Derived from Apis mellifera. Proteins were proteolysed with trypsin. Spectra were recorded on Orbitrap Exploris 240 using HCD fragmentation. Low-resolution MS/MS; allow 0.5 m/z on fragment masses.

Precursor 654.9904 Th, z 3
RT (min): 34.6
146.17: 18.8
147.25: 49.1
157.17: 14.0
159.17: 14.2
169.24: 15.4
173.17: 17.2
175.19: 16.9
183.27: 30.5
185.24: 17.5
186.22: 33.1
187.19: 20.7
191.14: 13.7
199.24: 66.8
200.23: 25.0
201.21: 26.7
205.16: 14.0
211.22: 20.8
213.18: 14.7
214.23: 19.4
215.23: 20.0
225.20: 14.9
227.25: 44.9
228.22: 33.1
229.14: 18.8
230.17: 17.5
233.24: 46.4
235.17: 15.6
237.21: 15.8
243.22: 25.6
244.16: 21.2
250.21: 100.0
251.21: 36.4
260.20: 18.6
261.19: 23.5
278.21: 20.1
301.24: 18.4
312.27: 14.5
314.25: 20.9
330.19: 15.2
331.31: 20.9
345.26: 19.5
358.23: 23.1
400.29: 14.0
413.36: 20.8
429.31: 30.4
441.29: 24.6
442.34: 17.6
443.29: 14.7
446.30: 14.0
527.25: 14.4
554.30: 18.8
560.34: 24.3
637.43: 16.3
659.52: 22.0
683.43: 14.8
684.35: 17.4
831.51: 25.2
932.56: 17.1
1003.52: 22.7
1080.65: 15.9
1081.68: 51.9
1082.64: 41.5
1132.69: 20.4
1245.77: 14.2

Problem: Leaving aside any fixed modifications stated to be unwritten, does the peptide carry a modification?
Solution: No, there is none to report.

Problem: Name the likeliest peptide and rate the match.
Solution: NYGFVHLEATGDVNDAIK [0.99]

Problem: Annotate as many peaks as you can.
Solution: 147.25 is y1; 243.22 is y2-NH3; 250.21 is a2; 260.20 is y2 or b2-H2O; 261.19 is b2-NH3; 278.21 is b2; 314.25 is y3-NH3; 331.31 is y3; 429.31 is y4-NH3; 446.30 is y4; 560.34 is y5; 659.52 is y6; 831.51 is y8 or b7; 932.56 is y9; 1003.52 is y10; 1132.69 is y11 or b10; 1245.77 is y12